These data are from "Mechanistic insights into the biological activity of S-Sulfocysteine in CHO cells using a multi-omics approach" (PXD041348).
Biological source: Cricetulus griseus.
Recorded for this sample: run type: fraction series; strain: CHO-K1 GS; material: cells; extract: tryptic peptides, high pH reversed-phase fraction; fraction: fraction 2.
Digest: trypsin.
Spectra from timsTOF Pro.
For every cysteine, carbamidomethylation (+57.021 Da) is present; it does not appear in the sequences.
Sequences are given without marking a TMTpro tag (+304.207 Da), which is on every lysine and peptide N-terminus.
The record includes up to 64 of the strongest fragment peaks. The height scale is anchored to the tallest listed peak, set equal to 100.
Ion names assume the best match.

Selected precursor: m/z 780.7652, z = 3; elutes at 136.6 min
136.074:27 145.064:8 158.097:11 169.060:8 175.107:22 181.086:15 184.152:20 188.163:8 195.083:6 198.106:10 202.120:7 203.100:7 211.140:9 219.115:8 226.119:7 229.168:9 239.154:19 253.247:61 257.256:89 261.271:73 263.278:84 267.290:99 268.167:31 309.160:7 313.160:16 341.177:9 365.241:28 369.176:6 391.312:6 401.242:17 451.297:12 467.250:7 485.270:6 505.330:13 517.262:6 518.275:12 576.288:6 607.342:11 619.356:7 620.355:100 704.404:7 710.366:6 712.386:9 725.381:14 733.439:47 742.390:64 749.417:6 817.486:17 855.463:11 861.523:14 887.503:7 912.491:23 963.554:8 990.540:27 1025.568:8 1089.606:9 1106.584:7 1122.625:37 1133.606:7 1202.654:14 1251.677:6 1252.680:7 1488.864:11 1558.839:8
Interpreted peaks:
| m/z | ion |
|---|---|
| 742.390 | y7 |
| 855.463 | y8 +L |
| 912.491 | y9 +G |
| 1025.568 | y10 +L |
| 1122.625 | y11 +P |
| 1251.677 | y12 +E |
| 505.330 | b2 +SL |
| 620.355 | b3 +D |
| 733.439 | b4 +L |
| 990.540 | b6 +QE |
| 1089.606 | b7 +V |
| 268.167 | int. PLG |
| 1252.680 | y12 M+1 |
Likeliest peptide: SLDLQEVEPLGLPQASPSR
Probability correct: 99%
Modified residues: only the fixed ones
Formula: C96[13C]7H171N25[15N]2O34
Intensity explained: 30%
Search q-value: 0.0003
Measured neutral mass: 2339.274 Da